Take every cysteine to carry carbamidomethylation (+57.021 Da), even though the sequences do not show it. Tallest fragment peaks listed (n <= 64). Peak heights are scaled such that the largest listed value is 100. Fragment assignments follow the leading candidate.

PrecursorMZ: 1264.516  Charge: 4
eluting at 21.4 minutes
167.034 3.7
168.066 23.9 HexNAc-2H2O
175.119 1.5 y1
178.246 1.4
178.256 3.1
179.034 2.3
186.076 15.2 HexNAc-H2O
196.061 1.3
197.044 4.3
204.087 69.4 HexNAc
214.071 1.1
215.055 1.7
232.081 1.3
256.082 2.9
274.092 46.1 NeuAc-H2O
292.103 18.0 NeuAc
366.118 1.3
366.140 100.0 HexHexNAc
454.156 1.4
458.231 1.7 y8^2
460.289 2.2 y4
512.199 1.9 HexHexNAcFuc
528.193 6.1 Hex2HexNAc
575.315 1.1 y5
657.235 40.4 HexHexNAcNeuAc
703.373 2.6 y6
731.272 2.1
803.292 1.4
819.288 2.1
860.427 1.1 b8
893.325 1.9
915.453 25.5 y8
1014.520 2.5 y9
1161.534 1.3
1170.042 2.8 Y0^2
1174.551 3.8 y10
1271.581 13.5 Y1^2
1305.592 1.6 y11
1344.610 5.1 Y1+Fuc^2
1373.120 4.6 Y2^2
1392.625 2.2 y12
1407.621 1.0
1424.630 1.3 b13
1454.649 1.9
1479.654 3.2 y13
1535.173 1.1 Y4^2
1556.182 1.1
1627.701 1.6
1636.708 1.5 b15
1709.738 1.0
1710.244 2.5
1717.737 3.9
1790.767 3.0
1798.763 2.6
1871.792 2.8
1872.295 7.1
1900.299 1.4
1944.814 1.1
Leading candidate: GLTFQQN(+2715.96)ASSMCVPDQDTAIR [good]
PTMs: an N-glycan of composition HexNAc5Hex6Fuc1NeuAc2 on N7 | Elemental formula: C200H324N36O110S2 | Theoretical neutral mass: 5054.0307 Da | Intensity explained: 86% | Bonds covered: 10 of 20

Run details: organism=Homo sapiens. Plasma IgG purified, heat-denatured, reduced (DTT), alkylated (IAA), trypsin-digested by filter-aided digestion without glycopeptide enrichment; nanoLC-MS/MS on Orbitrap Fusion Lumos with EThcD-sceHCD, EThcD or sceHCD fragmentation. Proteolysis: trypsin. Fragment spectra were generated by HCD and measured on Orbitrap Fusion Lumos.